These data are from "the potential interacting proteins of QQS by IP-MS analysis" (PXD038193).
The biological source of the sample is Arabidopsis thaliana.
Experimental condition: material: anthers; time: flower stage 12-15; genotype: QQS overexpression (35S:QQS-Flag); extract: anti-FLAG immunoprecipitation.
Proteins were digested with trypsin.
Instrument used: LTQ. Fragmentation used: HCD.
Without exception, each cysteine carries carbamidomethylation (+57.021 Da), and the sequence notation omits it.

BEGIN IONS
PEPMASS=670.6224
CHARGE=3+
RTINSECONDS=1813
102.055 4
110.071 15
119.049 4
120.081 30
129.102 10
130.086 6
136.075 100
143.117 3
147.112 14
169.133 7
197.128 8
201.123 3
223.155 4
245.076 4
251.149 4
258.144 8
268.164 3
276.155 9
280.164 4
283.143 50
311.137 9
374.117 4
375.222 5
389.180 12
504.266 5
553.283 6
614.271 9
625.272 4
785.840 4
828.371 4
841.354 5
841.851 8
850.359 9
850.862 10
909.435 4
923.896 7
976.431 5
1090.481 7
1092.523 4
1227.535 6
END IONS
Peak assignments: 147.112 y(1) +K, 276.155 y(2) +E, 375.222 y(3) +V, 504.266 y(4) +E, 976.431 y(8), 1090.481 y(9) +N, 1227.535 y(10) +H, 614.271 y(10)^2, 785.840 y(13)^2 +DEV, 850.359 y(14)^2 +E, 923.896 y(15)^2 +F, 311.137 b(2) +YF, 129.102 y(1)-H2O, 130.086 y(1)-NH3, 258.144 y(2)-H2O, 841.354 y(14)-H2O^2, 841.851 y(14)-NH3^2, 283.143 a(2), 245.076 int(ED), 374.117 int(EDE), 102.055 E immonium, 110.071 H immonium, 120.081 F immonium, 136.075 Y immonium, 850.862 y(14)^2 iso1
Peptide: YFEDEVHNGNWDEVEK
P(correct): 99%
Modified residues: none
Error: +0.7 ppm
Matched intensity: 82%
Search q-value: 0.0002
Neutral mass: 2008.845 Da
Order not shown by the fragments: D4-V6, G9-D12